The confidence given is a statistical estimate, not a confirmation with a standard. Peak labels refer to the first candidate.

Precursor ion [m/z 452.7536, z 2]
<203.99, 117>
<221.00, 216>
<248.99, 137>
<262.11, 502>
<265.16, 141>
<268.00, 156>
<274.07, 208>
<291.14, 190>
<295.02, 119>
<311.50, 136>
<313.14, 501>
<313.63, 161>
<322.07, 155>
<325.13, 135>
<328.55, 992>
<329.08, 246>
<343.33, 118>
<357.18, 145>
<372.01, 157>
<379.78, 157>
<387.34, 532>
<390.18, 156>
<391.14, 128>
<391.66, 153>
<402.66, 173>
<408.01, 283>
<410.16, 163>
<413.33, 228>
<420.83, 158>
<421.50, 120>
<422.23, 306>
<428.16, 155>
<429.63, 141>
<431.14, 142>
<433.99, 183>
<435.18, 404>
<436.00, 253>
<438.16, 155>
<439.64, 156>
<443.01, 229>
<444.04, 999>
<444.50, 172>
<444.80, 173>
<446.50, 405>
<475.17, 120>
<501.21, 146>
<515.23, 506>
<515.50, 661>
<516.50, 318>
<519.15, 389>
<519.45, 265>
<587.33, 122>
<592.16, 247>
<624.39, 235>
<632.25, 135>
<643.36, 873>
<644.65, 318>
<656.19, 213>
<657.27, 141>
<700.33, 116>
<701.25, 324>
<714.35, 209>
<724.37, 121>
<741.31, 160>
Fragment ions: 274.07 [y2]; 387.34 [y3]; 515.50 [y5]; 643.36 [y6]; 262.11 [b2]; 390.18 [b3]; 501.21 [b5-NH3]; 444.04 [p-H2O++]
Rank 1: FNQGAIVR
How sure: 0.85
Mods: none
Monoisotopic mass: 903.4926 Da
Precursor error: -0.0 ppm
Share of listed intensity explained: 25%
Protein match: Galectin (A0AAU7BBE0)
Position in protein: 64-71
Precursor neutral mass: 903.493 Da

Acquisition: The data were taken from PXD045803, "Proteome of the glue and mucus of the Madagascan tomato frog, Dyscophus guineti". Species: Dyscophus guineti. Recorded for this sample: time: adult. Protein cleavage by trypsin. Which instrument? Q Exactive. Expect fragment mass errors of up to 0.5 m/z.